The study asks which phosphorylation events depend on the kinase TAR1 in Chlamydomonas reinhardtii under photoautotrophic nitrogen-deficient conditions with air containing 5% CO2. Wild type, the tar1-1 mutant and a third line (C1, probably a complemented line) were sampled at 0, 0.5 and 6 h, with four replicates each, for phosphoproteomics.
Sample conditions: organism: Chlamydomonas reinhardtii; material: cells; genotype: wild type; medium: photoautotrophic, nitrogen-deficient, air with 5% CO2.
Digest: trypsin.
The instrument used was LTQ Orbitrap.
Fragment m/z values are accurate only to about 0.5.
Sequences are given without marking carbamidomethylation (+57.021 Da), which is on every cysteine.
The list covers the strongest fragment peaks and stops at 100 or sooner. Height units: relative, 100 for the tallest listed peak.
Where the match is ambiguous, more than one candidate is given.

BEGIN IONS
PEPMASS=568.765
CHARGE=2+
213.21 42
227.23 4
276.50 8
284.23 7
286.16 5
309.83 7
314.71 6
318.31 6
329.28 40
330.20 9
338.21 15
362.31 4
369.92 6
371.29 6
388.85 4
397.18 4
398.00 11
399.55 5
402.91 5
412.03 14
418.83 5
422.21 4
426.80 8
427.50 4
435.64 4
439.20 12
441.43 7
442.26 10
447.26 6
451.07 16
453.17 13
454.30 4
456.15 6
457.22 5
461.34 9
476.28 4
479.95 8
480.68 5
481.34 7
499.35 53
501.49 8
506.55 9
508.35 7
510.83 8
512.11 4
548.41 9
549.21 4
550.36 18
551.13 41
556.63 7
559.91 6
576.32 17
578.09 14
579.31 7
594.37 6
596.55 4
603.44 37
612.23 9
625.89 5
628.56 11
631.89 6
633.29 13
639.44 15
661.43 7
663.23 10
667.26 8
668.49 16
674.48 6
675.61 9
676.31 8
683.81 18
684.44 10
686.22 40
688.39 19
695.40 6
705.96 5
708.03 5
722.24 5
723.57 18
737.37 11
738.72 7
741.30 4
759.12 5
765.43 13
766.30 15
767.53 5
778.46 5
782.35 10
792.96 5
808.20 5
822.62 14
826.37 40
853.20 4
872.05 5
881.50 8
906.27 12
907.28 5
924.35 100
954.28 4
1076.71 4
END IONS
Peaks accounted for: 213.21 is y2 +PP | 284.23 is y3 +A | 451.07 is y4 +S(ph) | 550.36 is y5 +V | 663.23 is y6 +I | 686.22 is b7 | 853.20 is b8 +S(ph) | 924.35 is b9 +A | 456.15 is b5-H2O | 826.37 is b9-H3PO4 | 906.27 is b9-H2O | 907.28 is b9-H2O isotope
Best candidate: SLADSIVS(ph)APP
Match confidence: moderate
Other contenders: SLADS(ph)IVSAPP - very weak; S(ph)LADSIVSAPP - very weak
The doubt is over which residue is modified.
Observed mass: 1135.515 Da